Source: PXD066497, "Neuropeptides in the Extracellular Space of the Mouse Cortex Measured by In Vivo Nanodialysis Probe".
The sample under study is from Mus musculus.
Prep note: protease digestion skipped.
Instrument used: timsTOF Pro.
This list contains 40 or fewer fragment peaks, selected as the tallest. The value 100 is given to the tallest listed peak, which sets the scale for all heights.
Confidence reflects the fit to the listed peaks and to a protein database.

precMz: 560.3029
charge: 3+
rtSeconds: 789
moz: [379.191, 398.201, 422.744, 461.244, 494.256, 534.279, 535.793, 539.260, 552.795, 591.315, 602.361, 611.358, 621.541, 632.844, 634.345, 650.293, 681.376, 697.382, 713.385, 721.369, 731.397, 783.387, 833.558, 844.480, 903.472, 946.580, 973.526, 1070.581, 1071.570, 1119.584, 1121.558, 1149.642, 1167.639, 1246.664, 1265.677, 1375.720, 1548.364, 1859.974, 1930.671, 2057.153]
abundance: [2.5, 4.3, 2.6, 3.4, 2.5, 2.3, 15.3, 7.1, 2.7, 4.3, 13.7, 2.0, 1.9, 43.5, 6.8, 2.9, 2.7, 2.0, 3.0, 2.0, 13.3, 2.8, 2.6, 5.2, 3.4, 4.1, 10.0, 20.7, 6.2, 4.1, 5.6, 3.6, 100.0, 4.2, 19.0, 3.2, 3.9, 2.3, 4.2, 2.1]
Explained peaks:
m/z 1167.639: y10
m/z 632.844: y11(2+)
m/z 1070.581: y9
m/z 535.793: y9(2+)
m/z 602.361: y5
m/z 731.397: y6
m/z 973.526: y8
m/z 844.480: y7
m/z 591.315: b6-18
m/z 1246.664: y11-18
m/z 1149.642: y10-18
m/z 1375.720: y12-18
m/z 713.385: y6-18
m/z 422.744: y7(2+)
m/z 494.256: b5-18
m/z 697.382: y12(2+)
Putative peptide: ALTEPPPEIEGEIKR, near certain
Modifications: none; Chemical formula: C74H123N19O25; Explained intensity: 71%; Backbone bonds with an ion: 8 of 14; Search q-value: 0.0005; Protein's organism: Mus musculus; Observed mass: 1677.887 Da; Stretches of unproven order: A1-T3, G11-R15